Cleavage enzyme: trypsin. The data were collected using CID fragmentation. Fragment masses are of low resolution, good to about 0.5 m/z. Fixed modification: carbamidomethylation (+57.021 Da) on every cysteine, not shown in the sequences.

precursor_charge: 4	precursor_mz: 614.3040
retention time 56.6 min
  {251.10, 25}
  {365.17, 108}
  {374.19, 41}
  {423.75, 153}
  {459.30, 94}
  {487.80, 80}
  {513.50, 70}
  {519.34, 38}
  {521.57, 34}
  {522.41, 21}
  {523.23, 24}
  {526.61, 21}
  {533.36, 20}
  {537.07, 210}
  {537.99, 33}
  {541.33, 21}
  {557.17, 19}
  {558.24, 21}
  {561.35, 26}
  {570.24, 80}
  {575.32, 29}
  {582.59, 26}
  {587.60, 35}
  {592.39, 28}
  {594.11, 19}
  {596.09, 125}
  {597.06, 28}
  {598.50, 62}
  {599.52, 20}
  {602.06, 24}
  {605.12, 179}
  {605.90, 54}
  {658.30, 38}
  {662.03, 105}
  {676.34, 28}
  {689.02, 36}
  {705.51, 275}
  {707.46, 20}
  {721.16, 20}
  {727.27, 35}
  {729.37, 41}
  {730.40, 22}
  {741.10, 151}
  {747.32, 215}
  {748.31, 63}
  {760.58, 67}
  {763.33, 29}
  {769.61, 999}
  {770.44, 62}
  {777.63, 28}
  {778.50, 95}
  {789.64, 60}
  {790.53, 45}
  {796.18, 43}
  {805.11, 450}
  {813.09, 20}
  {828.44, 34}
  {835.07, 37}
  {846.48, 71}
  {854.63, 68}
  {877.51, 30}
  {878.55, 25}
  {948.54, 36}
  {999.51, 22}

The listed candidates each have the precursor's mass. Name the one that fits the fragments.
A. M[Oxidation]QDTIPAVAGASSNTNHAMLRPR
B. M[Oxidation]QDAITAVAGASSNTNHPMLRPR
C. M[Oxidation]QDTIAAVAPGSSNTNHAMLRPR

Answer: B

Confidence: 0.99
Ions assigned:
423.75  b8 2+
459.30  b9 2+
487.80  b10 2+
537.07  y15 3+
541.33  y4
570.24  y16 3+
575.32  b5
662.03  y11 2+
676.34  b6
705.51  y12 2+
729.37  b7-H2O
741.10  y13 2+
747.32  b7
748.31  b7 iso1
769.61  y6 or y14 2+
805.11  y15 2+
828.44  b8-H2O
846.48  b8
854.63  y16 2+